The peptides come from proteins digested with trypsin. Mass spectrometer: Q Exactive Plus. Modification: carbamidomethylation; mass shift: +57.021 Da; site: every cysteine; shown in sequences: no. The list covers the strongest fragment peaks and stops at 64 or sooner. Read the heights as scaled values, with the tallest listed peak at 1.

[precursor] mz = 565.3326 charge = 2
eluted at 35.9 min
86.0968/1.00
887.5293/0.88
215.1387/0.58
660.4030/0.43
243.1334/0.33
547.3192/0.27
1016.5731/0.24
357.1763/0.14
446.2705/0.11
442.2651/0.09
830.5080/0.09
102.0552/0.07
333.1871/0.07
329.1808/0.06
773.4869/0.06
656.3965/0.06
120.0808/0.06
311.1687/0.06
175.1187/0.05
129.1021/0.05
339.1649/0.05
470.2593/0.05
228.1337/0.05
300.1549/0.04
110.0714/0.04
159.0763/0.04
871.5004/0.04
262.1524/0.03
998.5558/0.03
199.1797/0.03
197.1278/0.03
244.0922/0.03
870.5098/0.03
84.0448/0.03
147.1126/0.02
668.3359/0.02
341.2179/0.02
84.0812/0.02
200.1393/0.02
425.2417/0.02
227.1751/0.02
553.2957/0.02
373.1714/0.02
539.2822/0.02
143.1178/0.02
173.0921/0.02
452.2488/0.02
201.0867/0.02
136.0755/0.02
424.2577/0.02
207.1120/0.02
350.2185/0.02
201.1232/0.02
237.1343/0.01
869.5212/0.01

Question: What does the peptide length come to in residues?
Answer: Number of residues: 11.

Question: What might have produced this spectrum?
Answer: IEGGILTLASR - very high, 99%

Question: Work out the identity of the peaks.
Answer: 84.0448: immonium E-H2O | 86.0968: immonium L/I | 102.0552: immonium E | 159.0763: AS internal | 175.1187: y1 | 199.1797: IL-CO internal | 215.1387: a2 | 227.1751: IL internal | 228.1337: GGI internal | 243.1334: b2 | 244.0922: EGG internal | 262.1524: y2 | 300.1549: b3 | 329.1808: a4 | 333.1871: y3 | 339.1649: b4-H2O | 341.2179: GGIL internal | 357.1763: b4 | 442.2651: a5 | 446.2705: y4 | 452.2488: b5-H2O | 470.2593: b5 | 547.3192: y5 | 660.4030: y6 | 773.4869: y7 | 830.5080: y8 | 869.5212: y9-H2O | 870.5098: y9-NH3 | 887.5293: y9 | 998.5558: y10-H2O | 1016.5731: y10

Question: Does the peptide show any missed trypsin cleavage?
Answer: Count: 0.